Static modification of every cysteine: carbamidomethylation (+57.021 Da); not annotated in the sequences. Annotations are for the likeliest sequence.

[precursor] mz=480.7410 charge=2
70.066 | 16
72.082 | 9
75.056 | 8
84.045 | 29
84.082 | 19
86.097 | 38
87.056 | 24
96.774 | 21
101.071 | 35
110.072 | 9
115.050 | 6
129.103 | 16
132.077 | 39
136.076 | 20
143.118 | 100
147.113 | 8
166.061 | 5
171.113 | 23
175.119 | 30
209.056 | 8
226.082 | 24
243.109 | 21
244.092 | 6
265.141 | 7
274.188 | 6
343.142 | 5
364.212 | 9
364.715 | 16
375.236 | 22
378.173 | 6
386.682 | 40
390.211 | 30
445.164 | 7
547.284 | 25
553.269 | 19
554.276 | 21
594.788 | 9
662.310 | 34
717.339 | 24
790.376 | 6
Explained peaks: 175.119 -> y1 +R, 274.188 -> y2 +V, 375.236 -> y3 +T, 547.284 -> y5 +GD, 662.310 -> y6 +D, 790.376 -> y7 +Q, 171.113 -> b2 +GI, 265.141 -> y5-H2O²⁺, 386.682 -> y7-H2O²⁺, 143.118 -> a2, 244.092 -> int(QD), 72.082 -> imm V, 84.045 -> imm Q-NH3, 86.097 -> imm L/I, 101.071 -> imm Q
Plausible peptides:
1. GIQDGDTVR	99%
Modified residues: none | Chemical formula: C38H65N13O16 | Calculated monoisotopic mass: 959.4672 Da | Precursor mass error: +0.2 ppm | Intensity explained: 51% | Bonds covered: 6 of 8 | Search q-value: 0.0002 | Protein: Biotin sulfoxide reductase (bisC, P20099) | Position in protein: 679-687 | Residues the ladder does not order: G1-I2, G5-D6

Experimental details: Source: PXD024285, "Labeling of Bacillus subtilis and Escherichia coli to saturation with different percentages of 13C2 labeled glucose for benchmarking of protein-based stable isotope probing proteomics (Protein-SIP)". Organisms in this study: Escherichia coli and Bacillus subtilis subsp. subtilis 6051-HGW. Sample conditions: strain: K12; material: cells; medium: M9 minimal medium with glucose; treatment: glucose-2-13C labeling; dose: 0% 13C2 glucose (natural abundance). The proteins underwent trypsin digestion. Instrument: Q Exactive Plus; fragmentation: HCD.